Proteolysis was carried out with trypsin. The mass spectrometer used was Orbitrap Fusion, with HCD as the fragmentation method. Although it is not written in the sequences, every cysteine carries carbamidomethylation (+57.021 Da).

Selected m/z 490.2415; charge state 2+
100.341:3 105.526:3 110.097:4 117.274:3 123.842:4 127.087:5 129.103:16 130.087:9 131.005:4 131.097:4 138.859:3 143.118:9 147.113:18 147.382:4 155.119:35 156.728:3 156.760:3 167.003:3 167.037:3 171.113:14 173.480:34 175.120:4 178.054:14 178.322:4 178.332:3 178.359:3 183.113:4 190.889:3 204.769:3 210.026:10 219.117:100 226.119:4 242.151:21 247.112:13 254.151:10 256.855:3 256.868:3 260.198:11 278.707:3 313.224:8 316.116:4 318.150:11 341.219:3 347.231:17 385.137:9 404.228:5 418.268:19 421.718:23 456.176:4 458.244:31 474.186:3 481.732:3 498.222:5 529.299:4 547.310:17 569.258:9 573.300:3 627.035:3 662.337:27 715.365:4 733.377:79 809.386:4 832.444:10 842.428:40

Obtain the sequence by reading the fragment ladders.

Precursor m/z 490.2415, charge 2+, neutral mass 978.468 Da.

y ladder, read from the C-terminal end, beginning with water plus a proton (19.018):
y1 147.113: +128.095 = K
y2 260.198: +113.085 = L/I
y3 347.231: +87.033 = S
y4 418.268: +71.037 = A
y5 547.310: +129.042 = E
y6 662.337: +115.027 = D
y7 733.377: +71.040 = A
y8 832.444: +99.067 = V
From the last y ion to the intact peptide (MH+): 147.03 = M(+15.99)

b series read N-terminus first; origin at a proton (1.007):
b2 247.112: +246.105 = a gap consistent with M(+15.99) + V
b3 318.150: +71.038 = A

Matched peptide: M[Oxidation]VADEASLK. Calculated mass: 978.469 Da. The ladders do not distinguish L from I.

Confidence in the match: 99%
Ions assigned: y1 +K = 147.113; y2 +L = 260.198; y3 +S = 347.231; y4 +A = 418.268; y5 +E = 547.310; y6 +D = 662.337; y7 +A = 733.377; y8 +V = 832.444; b2 +M[Oxidation]V = 247.112; b3 +A = 318.150; y1-H2O = 129.103; y1-NH3 = 130.087; y5-H2O = 529.299; y7-H2O = 715.365; b2-CH4SO = 183.113; b3-CH4SO = 254.151; b5-CH4SO = 498.222; b6-CH4SO = 569.258; a2 = 219.117; precursor-CH4SO 2+ = 458.244; precursor-NH3 2+ = 481.732; int(VA-CO) = 143.118; int(VA) = 171.113; int(ADE) = 316.116